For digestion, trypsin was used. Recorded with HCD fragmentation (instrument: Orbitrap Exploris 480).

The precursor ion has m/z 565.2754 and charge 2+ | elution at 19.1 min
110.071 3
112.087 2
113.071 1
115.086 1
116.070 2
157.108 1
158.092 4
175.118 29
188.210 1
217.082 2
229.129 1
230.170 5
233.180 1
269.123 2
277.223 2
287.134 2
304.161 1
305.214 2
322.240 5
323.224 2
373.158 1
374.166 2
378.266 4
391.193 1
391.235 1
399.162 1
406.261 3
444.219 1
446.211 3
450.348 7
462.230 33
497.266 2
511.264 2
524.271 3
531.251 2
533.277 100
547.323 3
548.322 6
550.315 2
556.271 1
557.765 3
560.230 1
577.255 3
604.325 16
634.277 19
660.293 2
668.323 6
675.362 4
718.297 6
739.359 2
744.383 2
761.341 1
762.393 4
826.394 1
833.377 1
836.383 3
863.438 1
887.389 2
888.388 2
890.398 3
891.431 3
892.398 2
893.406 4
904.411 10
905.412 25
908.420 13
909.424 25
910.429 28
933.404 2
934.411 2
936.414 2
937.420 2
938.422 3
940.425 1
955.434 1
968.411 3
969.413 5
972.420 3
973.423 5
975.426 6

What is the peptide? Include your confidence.
[TMTpro]-TM[Oxidation]DASER
Confidence: 99%

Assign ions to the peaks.
175.118 → y1
304.161 → y2
391.193 → y3
462.230 → y4
577.255 → y5
406.261 → b1
668.323 → b3
739.359 → b4
826.394 → b5
955.434 → b6
157.108 → y1-H2O
158.092 → y1-NH3
287.134 → y2-NH3
374.166 → y3-NH3
444.219 → y4-H2O
560.230 → y5-NH3
660.293 → y6-CH4SO
604.325 → b3-CH4SO
675.362 → b4-CH4SO
762.393 → b5-CH4SO
891.431 → b6-CH4SO
937.420 → b6-H2O
378.266 → a1
533.277 → prec-CH4SO^2
556.271 → prec-H2O^2
112.087 → imm R-NH3
305.214 → tag ion
938.422 → b6-H2O+i

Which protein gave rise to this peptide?
Aldehyde dehydrogenase 1A1 (ALDH1A1, P00352), residues 79 to 85.

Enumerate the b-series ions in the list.
b1, b3, b4, b5 and b6.